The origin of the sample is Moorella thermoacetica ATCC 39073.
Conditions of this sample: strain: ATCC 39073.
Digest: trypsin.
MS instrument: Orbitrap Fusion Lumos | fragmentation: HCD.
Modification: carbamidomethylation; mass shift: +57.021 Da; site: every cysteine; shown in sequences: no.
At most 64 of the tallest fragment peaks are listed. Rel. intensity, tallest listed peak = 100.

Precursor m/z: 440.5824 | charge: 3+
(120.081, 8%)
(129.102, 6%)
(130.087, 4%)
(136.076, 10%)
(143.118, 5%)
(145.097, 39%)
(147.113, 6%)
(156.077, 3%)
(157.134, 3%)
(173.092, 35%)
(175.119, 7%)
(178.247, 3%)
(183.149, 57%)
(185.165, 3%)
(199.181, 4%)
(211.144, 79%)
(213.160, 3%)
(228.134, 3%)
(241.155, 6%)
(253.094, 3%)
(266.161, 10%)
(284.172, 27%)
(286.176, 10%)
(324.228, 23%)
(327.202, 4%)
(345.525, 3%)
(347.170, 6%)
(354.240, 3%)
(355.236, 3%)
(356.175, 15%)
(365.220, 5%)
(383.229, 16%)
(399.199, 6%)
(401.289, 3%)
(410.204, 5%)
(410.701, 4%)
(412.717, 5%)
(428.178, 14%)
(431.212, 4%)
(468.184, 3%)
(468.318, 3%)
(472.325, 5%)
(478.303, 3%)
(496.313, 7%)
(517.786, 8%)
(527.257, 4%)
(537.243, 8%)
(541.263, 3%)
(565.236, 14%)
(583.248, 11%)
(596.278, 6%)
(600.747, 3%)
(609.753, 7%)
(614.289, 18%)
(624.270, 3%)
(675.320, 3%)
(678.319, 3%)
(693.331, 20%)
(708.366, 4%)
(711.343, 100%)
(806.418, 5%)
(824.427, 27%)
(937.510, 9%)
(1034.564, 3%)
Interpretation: TAIPLLPSQDHK
Probability correct: 0.99
Mods: none
Monoisotopic mass: 1318.7245 Da
Error: +0.7 ppm
Intensity explained: 82%
Neutral mass: 1318.725 Da
Peak labels: 147.113 (y1); 284.172 (y2); 399.199 (y3); 527.257 (y4); 614.289 (y5); 711.343 (y6); 356.175 (y6²⁺); 824.427 (y7); 412.717 (y7²⁺); 937.510 (y8); 1034.564 (y9); 517.786 (y9²⁺); 345.525 (y9³⁺); 173.092 (b2); 286.176 (b3); 383.229 (b4); 496.313 (b5); 129.102 (y1-H2O); 130.087 (y1-NH3); 266.161 (y2-H2O); 596.278 (y5-H2O); 693.331 (y6-H2O); 347.170 (y6-H2O²⁺); 806.418 (y7-H2O); 365.220 (b4-H2O); 478.303 (b5-H2O); 145.097 (a2); 355.236 (a4); 468.318 (a5); 183.149 (IP-CO internal); 211.144 (IP internal); 253.094 (DH internal); 324.228 (IPL internal); 428.178 (PSQD internal); 468.184 (SQDH internal); 565.236 (PSQDH internal)